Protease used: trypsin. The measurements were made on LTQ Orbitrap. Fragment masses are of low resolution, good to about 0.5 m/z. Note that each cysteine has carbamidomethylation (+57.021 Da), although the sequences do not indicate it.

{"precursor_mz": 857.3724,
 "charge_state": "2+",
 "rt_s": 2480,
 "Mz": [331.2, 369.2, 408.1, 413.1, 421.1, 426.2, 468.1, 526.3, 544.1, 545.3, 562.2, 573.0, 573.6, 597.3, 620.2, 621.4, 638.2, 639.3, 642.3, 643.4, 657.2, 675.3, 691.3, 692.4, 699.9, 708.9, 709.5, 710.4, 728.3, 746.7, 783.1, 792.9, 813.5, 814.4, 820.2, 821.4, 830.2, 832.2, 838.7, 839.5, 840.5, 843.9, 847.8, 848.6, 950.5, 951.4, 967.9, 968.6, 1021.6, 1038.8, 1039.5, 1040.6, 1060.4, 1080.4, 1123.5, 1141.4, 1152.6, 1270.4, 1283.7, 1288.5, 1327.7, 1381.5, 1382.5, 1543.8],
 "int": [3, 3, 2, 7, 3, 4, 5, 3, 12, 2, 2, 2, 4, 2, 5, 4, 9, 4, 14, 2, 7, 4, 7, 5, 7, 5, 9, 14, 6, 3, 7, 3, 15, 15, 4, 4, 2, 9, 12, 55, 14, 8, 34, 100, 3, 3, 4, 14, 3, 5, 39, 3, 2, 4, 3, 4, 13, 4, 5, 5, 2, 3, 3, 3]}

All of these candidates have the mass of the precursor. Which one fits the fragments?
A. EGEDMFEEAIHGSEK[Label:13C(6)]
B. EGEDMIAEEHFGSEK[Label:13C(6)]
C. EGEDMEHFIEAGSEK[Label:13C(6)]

B. Totals of matched b and y ions: 12 for A, 17 for B and 10 for C.

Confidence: 99%
Fragment matches:
* 369.2 = y3
* 426.2 = y4
* 710.4 = y6
* 839.5 = y7
* 968.6 = y8
* 1039.5 = y9
* 1152.6 = y10
* 1283.7 = y11
* 642.3 = y11++
* 699.9 = y12++
* 792.9 = y14++
* 562.2 = b5
* 675.3 = b6
* 1141.4 = b10
* 1288.5 = b11
* 821.4 = y7-H2O
* 950.5 = y8-H2O
* 951.4 = y8-NH3
* 1021.6 = y9-H2O
* 413.1 = b4-H2O
* 544.1 = b5-H2O
* 728.3 = b7-H2O
* 1123.5 = b10-H2O
* 1327.7 = b12-H2O
* 848.6 = precursor-H2O++
* 545.3 = b5-H2O M+1
* 840.5 = y7 M+1
* 1040.6 = y9 M+1